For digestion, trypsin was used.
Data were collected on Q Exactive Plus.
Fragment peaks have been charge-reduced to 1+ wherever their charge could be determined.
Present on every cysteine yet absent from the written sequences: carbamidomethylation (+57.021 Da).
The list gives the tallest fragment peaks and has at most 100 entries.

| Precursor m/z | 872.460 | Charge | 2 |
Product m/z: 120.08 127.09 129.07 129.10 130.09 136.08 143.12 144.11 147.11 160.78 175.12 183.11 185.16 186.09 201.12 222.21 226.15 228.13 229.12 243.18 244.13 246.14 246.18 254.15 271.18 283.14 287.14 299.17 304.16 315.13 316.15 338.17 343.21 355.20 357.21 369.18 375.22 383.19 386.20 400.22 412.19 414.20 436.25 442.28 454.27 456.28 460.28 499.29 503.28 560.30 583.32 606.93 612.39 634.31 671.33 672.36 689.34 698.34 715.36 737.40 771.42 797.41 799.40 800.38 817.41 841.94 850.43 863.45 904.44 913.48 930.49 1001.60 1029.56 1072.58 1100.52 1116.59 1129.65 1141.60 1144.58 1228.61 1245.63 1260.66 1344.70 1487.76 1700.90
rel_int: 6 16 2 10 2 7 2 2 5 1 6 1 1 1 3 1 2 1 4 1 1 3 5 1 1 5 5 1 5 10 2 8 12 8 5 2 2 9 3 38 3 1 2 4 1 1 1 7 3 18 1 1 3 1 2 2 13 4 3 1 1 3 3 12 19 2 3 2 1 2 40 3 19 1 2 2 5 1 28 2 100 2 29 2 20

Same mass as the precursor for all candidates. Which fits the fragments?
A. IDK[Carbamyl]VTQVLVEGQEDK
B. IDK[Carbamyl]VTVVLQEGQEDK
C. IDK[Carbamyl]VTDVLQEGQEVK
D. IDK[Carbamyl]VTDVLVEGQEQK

The answer is C, IDK[Carbamyl]VTDVLQEGQEVK.

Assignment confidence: probable, 90%
Labelled peaks:
y1-H2O	129.10
y1-NH3	130.09
y1	147.11
int GQ	186.09
a2	201.12
b2	229.12
int K[Carbamyl]V-CO	243.18
y2	246.18
int K[Carbamyl]V	271.18
int DK[Carbamyl]	287.14
int QEG	315.13
int VTD	316.15
y3-H2O	357.21
y3	375.22
b3-NH3	383.19
int DK[Carbamyl]V	386.20
b3	400.22
int GQEV	414.20
b4	499.29
y4	503.28
y5	560.30
y6-H2O	671.33
y6	689.34
b6-NH3	698.34
b6	715.36
b7-NH3	797.41
b14++	799.40
y7-NH3	800.38
y7	817.41
prec-H2O++	863.45
y8	930.49
y9	1029.56
y10	1144.58
y11-NH3	1228.61
y11	1245.63
y12	1344.70